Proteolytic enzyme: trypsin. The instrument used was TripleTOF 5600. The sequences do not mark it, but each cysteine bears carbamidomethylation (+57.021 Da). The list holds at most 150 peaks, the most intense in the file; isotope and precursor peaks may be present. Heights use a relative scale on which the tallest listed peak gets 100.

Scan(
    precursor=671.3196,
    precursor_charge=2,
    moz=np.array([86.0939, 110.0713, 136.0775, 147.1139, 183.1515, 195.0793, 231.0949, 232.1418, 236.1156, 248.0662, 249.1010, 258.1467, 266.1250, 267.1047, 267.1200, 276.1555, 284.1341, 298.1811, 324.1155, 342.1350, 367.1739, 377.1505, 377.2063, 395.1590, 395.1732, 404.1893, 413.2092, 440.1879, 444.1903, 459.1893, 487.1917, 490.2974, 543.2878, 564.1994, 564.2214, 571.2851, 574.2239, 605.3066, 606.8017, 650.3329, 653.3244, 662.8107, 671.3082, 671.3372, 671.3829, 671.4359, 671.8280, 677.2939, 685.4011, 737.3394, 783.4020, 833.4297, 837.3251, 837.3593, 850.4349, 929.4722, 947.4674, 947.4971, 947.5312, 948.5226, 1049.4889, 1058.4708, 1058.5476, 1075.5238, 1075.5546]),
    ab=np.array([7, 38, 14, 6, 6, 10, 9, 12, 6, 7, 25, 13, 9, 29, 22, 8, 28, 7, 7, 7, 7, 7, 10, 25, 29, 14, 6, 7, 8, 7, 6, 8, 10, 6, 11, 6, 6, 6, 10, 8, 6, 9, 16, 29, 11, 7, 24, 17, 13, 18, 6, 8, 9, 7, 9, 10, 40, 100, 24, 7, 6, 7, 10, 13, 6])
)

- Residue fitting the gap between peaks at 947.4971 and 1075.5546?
  Subtraction gives 128.0575, which matches the residue mass of glutamine (Q) (128.0586).

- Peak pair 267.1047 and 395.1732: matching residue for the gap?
  Taking the difference yields 128.0685, in agreement with glutamine (Q), residue mass 128.0586.

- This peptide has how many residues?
  Number of residues: 11.

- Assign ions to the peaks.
  947.4971 y8
110.0713 imm(H)
395.1732 b3
267.1047 b2
249.1010 b2-H2O
737.3394 y6
258.1467 y2-H2O
929.4722 y8-H2O
377.2063 y3
606.8017 y10 2+
266.1250 internal-HQ
662.8107 prec-NH3 2+
850.4349 y7
650.3329 y5
490.2974 y4
276.1555 y2
367.1739 a3
377.1505 b3-H2O
86.0939 imm(L/I)
605.3066 b5
1075.5546 y9
147.1139 y1
1049.4889 b9-NH3

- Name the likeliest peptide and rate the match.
  (+42.01)-SHQPLSCLTEK - confident

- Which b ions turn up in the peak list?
  b2, b3 and b5.

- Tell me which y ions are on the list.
  y1, y2, y3, y4, y5, y6, y7, y8, y9 and y10.

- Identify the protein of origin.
  Optineurin (OPTN, Q96CV9), residues 2 to 12.